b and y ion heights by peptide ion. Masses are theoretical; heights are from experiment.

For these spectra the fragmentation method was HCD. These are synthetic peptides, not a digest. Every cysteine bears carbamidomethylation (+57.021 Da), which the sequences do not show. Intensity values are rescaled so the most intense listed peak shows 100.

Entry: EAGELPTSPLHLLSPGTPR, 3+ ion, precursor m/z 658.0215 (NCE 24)
* 175.12(0.23) (y1)
* 201.09(2.47) (b2)
* 258.11(2.11) (b3)
* 264.15(0.66) (y5 2+)
* 272.17(0.57) (y2)
* 307.67(0.36) (y6 2+)
* 387.15(5.61) (b4)
* 430.24(0.21) (y4)
* 489.28(1.05) (y9 2+)
* 500.24(4.74) (b5)
* 527.29(3.84) (y5)
* 566.79(0.21) (b11 2+)
* 594.35(4.03) (y11 2+)
* 597.29(0.20) (b6)
* 614.33(4.75) (y6)
* 623.33(0.29) (b12 2+)
* 637.86(4.39) (y12 2+)
* 679.87(0.40) (b13 2+)
* 688.39(3.71) (y13 2+)
* 723.39(0.21) (b14 2+)
* 727.41(3.13) (y7)
* 736.91(100.00) (y14 2+)
* 785.37(0.25) (b8)
* 793.46(17.04) (y15 2+)
* 840.49(1.68) (y8)
* 857.98(1.27) (y16 2+)
* 886.49(10.52) (y17 2+)
* 922.01(0.46) (y18 2+)
* 977.55(0.79) (y9)
* 1090.64(0.20) (y10)
* 1187.69(0.70) (y11)
* 1274.72(0.23) (y12)

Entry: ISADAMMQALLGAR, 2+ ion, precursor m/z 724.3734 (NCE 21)
* 175.12(19.75) (y1)
* 201.12(19.48) (b2)
* 246.16(14.36) (y2)
* 272.16(6.02) (b3)
* 303.18(100.00) (y3)
* 387.19(25.20) (b4)
* 416.26(54.59) (y4)
* 458.22(22.19) (b5)
* 529.35(32.06) (y5)
* 531.28(7.08) (y10 2+)
* 589.27(31.93) (b6)
* 600.38(44.36) (y6)
* 624.32(30.49) (y12 2+)
* 667.83(19.93) (y13 2+)
* 720.31(19.20) (b7)
* 728.44(76.51) (y7)
* 848.36(12.84) (b8)
* 859.48(98.58) (y8)
* 919.40(20.67) (b9)
* 990.52(78.61) (y9)
* 1032.49(33.94) (b10)
* 1061.56(33.98) (y10)
* 1145.57(30.91) (b11)
* 1176.59(28.05) (y11)
* 1202.59(7.67) (b12)
* 1247.62(31.45) (y12)
* 1273.63(6.32) (b13)
* 1334.66(16.63) (y13)

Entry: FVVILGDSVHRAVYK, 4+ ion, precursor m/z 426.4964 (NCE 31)
* 147.11(23.24) (y1)
* 247.14(44.38) (b2)
* 310.18(25.78) (y2)
* 318.70(1.28) (y5 2+)
* 320.52(1.90) (y8 3+)
* 346.21(29.64) (b3)
* 358.86(1.22) (y9 3+)
* 377.87(1.69) (y10 3+)
* 387.22(13.38) (y6 2+)
* 409.24(2.91) (y3)
* 415.56(2.30) (y11 3+)
* 436.76(5.70) (y7 2+)
* 453.26(0.63) (y12 3+)
* 459.30(6.67) (b4)
* 480.27(34.86) (y8 2+)
* 480.28(34.86) (y4)
* 534.30(1.54) (b10 2+)
* 537.79(12.12) (y9 2+)
* 566.30(77.00) (y10 2+)
* 622.84(100.00) (y11 2+)
* 636.38(7.04) (y5)
* 679.38(22.31) (y12 2+)
* 728.92(1.35) (y13 2+)
* 773.44(14.09) (y6)
* 831.46(0.93) (b8)
* 872.51(2.13) (y7)
* 959.54(3.39) (y8)
* 1074.57(1.22) (y9)
* 1131.59(3.96) (y10)
* 1244.67(0.61) (y11)